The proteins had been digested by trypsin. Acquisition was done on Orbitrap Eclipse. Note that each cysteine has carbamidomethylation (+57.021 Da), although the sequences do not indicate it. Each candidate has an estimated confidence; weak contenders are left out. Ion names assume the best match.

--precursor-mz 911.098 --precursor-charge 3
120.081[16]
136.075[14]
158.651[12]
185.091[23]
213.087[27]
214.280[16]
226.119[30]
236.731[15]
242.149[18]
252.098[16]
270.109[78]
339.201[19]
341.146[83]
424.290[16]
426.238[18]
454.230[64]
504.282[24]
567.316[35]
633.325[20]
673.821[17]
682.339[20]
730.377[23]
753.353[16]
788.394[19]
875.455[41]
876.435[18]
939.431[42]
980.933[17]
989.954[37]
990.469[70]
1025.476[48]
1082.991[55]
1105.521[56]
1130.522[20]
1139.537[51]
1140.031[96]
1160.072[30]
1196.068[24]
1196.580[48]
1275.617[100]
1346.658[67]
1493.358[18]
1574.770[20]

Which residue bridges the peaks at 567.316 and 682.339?
Between the peaks lies a gap of 115.023, matching aspartate (D), for which the residue mass is 115.027.

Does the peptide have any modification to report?
No, nothing to report.

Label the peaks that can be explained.
m/z 185.09: a2
m/z 213.09: b2
m/z 226.12: internal PGA
m/z 242.15: internal GAL
m/z 252.10: b3-H2O
m/z 270.11: b3
m/z 339.20: internal PGAL
m/z 341.15: b4
m/z 426.24: a5
m/z 454.23: b5
m/z 504.28: y4
m/z 567.32: b6
m/z 633.33: y5
m/z 673.82: y12²⁺
m/z 682.34: b7
m/z 730.38: y13²⁺
m/z 875.46: y7
m/z 939.43: y17²⁺
m/z 980.93: y18-H2O²⁺
m/z 989.95: y18²⁺
m/z 990.47: y8
m/z 1025.48: y19²⁺
m/z 1082.99: y20²⁺
m/z 1105.52: y9
m/z 1130.52: y21-H2O²⁺
m/z 1139.54: y21²⁺
m/z 1140.03: y21²⁺+i
m/z 1196.07: y22²⁺
m/z 1196.58: y22²⁺+i
m/z 1275.62: y11
m/z 1346.66: y12
m/z 1574.77: y14

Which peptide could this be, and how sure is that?
DPGALLDATGMDDLAGLDDNKEESIR (firm)

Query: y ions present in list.
y4, y5, y7, y8, y9, y11, y12, y13, y14, y17, y18, y19, y20, y21 and y22.

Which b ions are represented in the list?
b2, b3, b4, b5, b6 and b7.

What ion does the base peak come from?
You are looking at y11 at m/z 1275.617, which corresponds to the last 11 residues (GLDDNKEESIR), charge 1+.